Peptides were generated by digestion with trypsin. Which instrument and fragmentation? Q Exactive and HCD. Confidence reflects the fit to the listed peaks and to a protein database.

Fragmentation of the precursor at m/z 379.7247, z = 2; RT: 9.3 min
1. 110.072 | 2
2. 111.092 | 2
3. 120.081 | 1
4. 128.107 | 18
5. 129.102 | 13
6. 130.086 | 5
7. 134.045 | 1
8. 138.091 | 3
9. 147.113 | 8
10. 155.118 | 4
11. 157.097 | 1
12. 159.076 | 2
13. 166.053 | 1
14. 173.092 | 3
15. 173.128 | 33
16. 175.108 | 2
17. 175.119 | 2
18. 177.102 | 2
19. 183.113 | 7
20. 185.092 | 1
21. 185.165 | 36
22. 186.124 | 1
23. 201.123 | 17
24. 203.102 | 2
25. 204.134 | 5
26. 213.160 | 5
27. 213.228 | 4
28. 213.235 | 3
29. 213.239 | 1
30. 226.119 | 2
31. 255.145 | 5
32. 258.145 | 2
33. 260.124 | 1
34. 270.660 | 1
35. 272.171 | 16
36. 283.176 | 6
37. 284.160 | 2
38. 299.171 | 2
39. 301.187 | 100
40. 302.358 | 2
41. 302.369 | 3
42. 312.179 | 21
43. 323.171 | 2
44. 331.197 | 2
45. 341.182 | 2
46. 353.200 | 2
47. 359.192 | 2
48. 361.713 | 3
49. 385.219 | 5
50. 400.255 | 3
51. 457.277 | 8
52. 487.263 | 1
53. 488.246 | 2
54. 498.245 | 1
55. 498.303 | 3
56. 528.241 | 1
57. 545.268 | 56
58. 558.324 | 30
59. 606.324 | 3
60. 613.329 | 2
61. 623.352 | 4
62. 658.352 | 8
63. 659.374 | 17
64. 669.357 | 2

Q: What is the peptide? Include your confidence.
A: VTTGVPGK, probability 99%

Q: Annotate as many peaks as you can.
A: {"y1-H2O": 129.102, "y1-NH3": 130.086, "y1": 147.113, "internal GV": 157.097, "internal TG": 159.076, "a2": 173.128, "internal TT-CO": 175.108, "b2-H2O": 183.113, "internal TT-H2O": 185.092, "y2-H2O": 186.124, "b2": 201.123, "internal TT": 203.102, "y2": 204.134, "internal TGV": 258.145, "internal TTG": 260.124, "y6-H2O^2+": 270.660, "y3-H2O": 283.176, "b3-H2O": 284.160, "y3": 301.187, "a4": 331.197, "b4-H2O": 341.182, "b4": 359.192, "y4": 400.255, "y5": 457.277, "y6": 558.324, "y7": 659.374}

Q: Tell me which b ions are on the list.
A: b2 and b4.

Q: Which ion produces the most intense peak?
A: m/z 301.187 represents y3, namely the last 3 residues (PGK), charge 1+.